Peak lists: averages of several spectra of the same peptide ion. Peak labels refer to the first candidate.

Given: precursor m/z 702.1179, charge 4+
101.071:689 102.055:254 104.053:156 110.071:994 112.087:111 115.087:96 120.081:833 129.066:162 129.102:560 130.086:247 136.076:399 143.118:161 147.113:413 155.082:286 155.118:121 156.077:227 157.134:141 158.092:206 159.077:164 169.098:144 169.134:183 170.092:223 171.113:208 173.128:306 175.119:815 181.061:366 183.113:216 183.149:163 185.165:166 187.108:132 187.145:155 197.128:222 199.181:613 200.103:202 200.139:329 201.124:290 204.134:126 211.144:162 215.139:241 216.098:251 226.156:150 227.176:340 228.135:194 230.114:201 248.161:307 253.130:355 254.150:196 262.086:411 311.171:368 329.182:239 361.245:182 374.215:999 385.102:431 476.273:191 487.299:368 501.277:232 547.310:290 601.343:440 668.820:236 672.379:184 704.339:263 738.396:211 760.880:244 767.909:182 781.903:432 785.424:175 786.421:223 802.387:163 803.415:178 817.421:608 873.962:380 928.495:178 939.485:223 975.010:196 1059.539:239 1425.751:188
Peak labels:
| m/z | ion |
|---|---|
| 175.119 | y1 |
| 374.215 | y4 |
| 487.299 | y5 |
| 601.343 | y6 |
| 672.379 | y7 |
| 786.421 | y8 |
| 928.495 | y10 |
| 1059.539 | y11 |
| 227.176 | b2 |
| 1425.751 | b12 |
| 781.903 | b13(2+) |
| 817.421 | b14(2+) |
| 873.962 | b15(2+) |
| 939.485 | b16(2+) |
| 975.010 | b17(2+) |
| 158.092 | y1-NH3 |
| 199.181 | a2 |
| 200.103 | int. GAA |
| 101.071 | imm(Q) |
| 102.055 | imm(E) |
| 104.053 | imm(M) |
| 110.071 | imm(H) |
| 112.087 | imm(R-NH3) |
Sequence: ILLQRPDIM[+15.9949]EAEHALMAANANIGAAR, near certain, 99%
PTMs: oxidation on M9 | Monoisotopic mass: 2804.4426 Da | Cleavages seen: 13 of 25 | From protein: Cation efflux system protein CusC (cusC, P77211) | Organism: Escherichia coli

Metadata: The biological material was derived from Escherichia coli. MS/MS fragmentation: HCD.